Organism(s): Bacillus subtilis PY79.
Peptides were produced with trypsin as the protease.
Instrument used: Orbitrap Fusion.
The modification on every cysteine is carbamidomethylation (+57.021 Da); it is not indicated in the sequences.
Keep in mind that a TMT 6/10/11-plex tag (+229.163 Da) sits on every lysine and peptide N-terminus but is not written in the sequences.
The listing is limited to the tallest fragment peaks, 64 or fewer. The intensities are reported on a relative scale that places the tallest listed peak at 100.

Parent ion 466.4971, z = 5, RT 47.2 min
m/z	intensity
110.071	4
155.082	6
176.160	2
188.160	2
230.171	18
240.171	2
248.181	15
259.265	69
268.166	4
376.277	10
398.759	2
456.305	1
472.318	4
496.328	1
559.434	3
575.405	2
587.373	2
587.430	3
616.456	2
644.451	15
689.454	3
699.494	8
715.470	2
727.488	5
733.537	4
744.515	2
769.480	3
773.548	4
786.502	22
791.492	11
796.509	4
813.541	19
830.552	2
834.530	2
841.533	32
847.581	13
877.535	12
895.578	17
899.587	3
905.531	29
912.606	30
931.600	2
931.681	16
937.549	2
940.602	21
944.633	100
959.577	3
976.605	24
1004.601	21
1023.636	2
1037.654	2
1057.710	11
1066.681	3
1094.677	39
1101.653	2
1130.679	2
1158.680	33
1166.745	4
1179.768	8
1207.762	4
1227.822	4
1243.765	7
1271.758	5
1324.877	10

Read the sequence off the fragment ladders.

A precursor at m/z 466.4971 with charge 5+ means a neutral mass of 2327.449 Da.

The y ions, taken from the C-terminus, build up from water plus a proton (19.018):
y1 376.277: +357.259 = K(+229.16)
y2 733.537: +357.260 = K(+229.16)
y3 847.581: +114.044 = N
y4 944.633: +97.052 = P
y5 1057.710: +113.077 = L/I
y7 1227.822: +170.112 = a gap consistent with A + V, or G + L/I
y8 1324.877: +97.055 = P
MH+ exceeds the last y ion by 1003.58, corresponding to a gap of unknown composition

From the N-terminus, the b series, with one proton (1.007) as its origin:
b1 587.430: +586.423 = K(+229.16) with the terminal +229.16
b2 644.451: +57.021 = G
b3 791.492: +147.041 = M(+15.99)
b4 905.531: +114.039 = N
b5 1004.601: +99.070 = V
b6 1101.653: +97.052 = P
b7 1158.680: +57.027 = G
b8 1271.758: +113.078 = L/I

The peptide in the match is KGM[+15.9949]NVPGILPNKK, at 2327.453 Da by calculation. Caveat: nothing in these steps tells L from I.

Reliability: 99%
Fragment annotation: whole tag at 230.171; internal PGI at 268.166; y1 at 376.277; a1 at 559.434; b1 at 587.430; a2 at 616.456; b2 at 644.451; b3-CH4SO at 727.488; y2 at 733.537; b3 at 791.492; y3-NH3 at 830.552; b4-CH4SO at 841.533; y3 at 847.581; a4 at 877.535; b4 at 905.531; b5-CH4SO at 940.602; y4 at 944.633; a5 at 976.605; b5 at 1004.601; b6-CH4SO at 1037.654; y5 at 1057.710; b7-CH4SO at 1094.677; b6 at 1101.653; a7 at 1130.679; b7 at 1158.680; b8-CH4SO at 1207.762; y7 at 1227.822; a8 at 1243.765; b8 at 1271.758; y8 at 1324.877